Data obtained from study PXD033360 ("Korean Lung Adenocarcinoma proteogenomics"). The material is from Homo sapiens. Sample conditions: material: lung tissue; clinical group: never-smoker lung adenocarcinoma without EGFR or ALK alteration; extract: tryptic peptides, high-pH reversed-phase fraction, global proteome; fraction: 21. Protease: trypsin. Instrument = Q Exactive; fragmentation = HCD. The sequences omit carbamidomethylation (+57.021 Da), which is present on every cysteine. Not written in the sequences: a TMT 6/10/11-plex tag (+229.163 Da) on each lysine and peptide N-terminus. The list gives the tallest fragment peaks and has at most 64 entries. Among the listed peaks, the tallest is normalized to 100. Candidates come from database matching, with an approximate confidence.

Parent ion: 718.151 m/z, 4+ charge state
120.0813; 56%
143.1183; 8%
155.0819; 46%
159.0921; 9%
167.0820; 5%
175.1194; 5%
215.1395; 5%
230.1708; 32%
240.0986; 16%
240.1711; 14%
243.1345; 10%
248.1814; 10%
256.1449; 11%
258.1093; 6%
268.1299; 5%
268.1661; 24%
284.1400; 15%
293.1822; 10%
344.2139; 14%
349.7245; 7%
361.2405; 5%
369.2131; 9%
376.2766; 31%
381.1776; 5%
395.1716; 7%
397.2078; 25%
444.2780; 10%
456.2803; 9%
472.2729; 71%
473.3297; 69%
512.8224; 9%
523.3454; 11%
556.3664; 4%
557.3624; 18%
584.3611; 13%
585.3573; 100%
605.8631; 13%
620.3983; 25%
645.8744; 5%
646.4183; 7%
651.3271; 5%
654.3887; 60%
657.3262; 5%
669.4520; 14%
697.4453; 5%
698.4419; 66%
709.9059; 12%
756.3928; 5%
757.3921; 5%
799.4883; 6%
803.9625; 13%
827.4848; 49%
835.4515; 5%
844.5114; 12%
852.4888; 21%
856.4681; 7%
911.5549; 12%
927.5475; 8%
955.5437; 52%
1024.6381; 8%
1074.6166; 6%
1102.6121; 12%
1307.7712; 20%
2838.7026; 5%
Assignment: NQLIEQFPGIEPWLNQIM[Oxidation]PK
ID confidence: 90%
Lower-ranked matches: none
Mods: oxidation on M18
Calculated monoisotopic mass: 2868.5614 Da
Bonds covered: 9 of 19
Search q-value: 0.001
Taxon: Homo sapiens
Neutral mass: 2868.575 Da
Stretches of unproven order: P8-M18
Annotation: 120.0813 is F immonium, 155.0819 is internal PG, 159.0921 is W immonium, 215.1395 is internal IE-CO, 230.1708 is cleaved tag, 240.0986 is internal EQ-H2O, 243.1345 is internal IE, 256.1449 is internal PW-CO, 258.1093 is internal EQ, 268.1661 is internal PGI, 284.1400 is internal PW, 344.2139 is b1, 376.2766 is y1, 397.2078 is internal PGIE, 444.2780 is a2, 472.2729 is b2, 473.3297 is y2, 556.3664 is y3-CH4SO, 557.3624 is a3, 585.3573 is b3, 669.4520 is y4-CH4SO, 698.4419 is b4, 799.4883 is a5, 827.4848 is b5, 911.5549 is y6-CH4SO, 927.5475 is a6, 955.5437 is b6, 1024.6381 is y7-CH4SO, 1074.6166 is a7, 1102.6121 is b7, 1307.7712 is y9-CH4SO